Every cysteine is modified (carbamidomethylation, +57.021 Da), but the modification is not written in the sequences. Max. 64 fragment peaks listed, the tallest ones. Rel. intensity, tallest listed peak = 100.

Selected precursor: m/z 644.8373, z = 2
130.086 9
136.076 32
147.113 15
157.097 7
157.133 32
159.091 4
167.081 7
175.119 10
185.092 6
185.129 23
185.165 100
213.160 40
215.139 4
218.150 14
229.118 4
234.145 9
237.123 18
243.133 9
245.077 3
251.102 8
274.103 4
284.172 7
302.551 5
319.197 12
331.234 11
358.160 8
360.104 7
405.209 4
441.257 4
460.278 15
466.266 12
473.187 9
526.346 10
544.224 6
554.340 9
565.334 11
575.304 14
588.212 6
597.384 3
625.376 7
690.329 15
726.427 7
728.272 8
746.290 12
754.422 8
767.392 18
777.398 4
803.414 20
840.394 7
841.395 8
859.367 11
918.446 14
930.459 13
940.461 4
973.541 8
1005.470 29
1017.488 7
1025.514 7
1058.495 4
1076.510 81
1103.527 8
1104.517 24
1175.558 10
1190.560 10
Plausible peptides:
1. VIASDLDDELAK (prob. 99%)
Modifications: none
Chemical formula: C55H93N13O22
Calculated mass: 1287.6558 Da
Precursor error: +3.3 ppm
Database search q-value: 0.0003
Source protein: Protein cbbY, chromosomal (KK1_037610, A0A151REH3)
Measured neutral mass: 1287.660 Da
Order taken from the database: V1-I2
Ions assigned:
  185.165 a_2
  1076.510 y_10
  213.160 b_2
  1005.470 y_9
  803.414 y_7
  460.278 y_4
  147.113 y_1
  690.329 y_6
  918.446 y_8
  218.150 y_2
  575.304 y_5
  331.234 y_3
  243.133 internal EL
  130.086 y_1-NH3
  473.187 internal LDDE
  358.160 internal DEL
  360.104 internal DDE
  274.103 internal ASD
  1058.495 y_10-H2O
  215.139 internal EL-CO
  229.118 internal DL
  245.077 internal DE
Further peaks fit a co-eluting peptide: IASSYSDVFTAK [z=2] - b_2 185.129, y_3 319.197, y_4 466.266, y_5 565.334, y_7 767.392, y_8 930.459, y_9 1017.488, y_10 1104.517, y_11 1175.558

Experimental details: Source species: Cajanus cajan. Recorded for this sample: material: leaf. Protease for the digest: trypsin. The mass spectrometer was Q Exactive HF.